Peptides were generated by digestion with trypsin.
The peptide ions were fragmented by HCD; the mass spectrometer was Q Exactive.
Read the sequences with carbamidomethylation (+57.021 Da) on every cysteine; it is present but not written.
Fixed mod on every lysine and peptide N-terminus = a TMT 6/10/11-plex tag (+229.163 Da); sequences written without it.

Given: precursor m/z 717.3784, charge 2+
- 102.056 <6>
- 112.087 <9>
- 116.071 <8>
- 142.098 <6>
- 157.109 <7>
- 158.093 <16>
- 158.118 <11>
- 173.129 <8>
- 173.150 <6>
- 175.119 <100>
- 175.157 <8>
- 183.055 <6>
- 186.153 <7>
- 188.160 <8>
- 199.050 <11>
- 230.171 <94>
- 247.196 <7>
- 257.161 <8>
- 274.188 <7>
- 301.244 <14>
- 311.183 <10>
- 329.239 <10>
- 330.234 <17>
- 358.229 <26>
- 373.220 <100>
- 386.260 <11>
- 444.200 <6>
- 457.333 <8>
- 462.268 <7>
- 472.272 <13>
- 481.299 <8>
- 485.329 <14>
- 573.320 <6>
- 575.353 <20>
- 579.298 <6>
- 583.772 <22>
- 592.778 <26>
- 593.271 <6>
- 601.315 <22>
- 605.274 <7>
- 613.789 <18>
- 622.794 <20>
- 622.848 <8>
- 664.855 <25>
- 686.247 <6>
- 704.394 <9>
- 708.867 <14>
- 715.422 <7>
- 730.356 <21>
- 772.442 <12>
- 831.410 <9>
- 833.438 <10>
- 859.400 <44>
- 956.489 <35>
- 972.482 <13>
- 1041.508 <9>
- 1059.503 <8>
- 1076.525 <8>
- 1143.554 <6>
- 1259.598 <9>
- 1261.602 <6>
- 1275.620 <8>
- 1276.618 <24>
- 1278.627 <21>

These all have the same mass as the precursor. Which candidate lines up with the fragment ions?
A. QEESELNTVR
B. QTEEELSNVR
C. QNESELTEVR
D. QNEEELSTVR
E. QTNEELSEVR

D: QNEEELSTVR. Number of matched b and y ions: 5 for A, 4 for B, 7 for C, 13 for D and 6 for E.

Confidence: 0.99
Peaks accounted for: y_1+ +R (175.119); y_2+ +V (274.188); y_4+ +ST (462.268); y_5+ +L (575.353); y_6+ +E (704.394); y_7+ +E (833.438); y_9+ +NE (1076.525); b_1+ +Q (358.229); b_2+ +N (472.272); b_3+ +E (601.315); b_4+ +E (730.356); b_5+ +E (859.400); b_6+ +L (972.482); y_1-H2O+ (157.109); y_1-NH3+ (158.093); y_2-NH3+ (257.161); b_7-H2O+ (1041.508); a_1+ (330.234); a_3+ (573.320); a_5+ (831.410); p-NH3++ (708.867); immonium E (102.056); immonium R-NH3 (112.087); tag ion (230.171)